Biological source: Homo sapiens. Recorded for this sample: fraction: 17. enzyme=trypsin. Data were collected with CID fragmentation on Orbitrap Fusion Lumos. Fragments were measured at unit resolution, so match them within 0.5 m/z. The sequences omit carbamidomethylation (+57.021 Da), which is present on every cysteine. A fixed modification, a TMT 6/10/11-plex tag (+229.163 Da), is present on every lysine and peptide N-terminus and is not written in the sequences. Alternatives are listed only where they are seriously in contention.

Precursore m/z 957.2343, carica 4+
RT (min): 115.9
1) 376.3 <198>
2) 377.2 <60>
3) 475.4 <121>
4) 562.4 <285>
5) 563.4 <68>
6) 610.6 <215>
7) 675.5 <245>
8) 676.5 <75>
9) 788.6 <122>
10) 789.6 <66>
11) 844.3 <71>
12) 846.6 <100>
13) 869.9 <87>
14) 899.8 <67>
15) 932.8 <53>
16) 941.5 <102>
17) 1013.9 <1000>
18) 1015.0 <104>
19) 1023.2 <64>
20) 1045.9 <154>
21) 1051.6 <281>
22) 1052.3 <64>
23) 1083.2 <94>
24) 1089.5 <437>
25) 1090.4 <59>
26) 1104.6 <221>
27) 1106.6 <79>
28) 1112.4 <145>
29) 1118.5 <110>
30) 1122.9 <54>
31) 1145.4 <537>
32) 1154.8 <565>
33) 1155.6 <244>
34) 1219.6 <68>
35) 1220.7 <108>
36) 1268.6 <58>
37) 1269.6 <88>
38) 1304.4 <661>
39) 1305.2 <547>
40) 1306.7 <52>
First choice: MDCQETPEGYKVM(+15.99)YTPMAPGNYLISVK (confidence 55%); alternatively M(+15.99)DCQETPEGYKVMYTPMAPGNYLISVK (confidence 25%); alternatively MDCQETPEGYKVMYTPM(+15.99)APGNYLISVK (confidence 5%)
Positional isomers that this scan does not fully resolve.
Protein's organism: Homo sapiens
Observed mass: 3824.908 Da
Marked peaks for the first candidate:
- 376.3: y1
- 377.2: y1+i
- 475.4: y2
- 562.4: y3
- 563.4: y3+i
- 610.6: y9^2
- 675.5: y4
- 676.5: y4+i
- 788.6: y5
- 789.6: y5+i
- 869.9: y19^3
- 1122.9: y8
- 1145.4: b15-18^2
- 1154.8: b15^2
- 1219.6: y9
- 1268.6: b17^2
- 1304.4: b18^2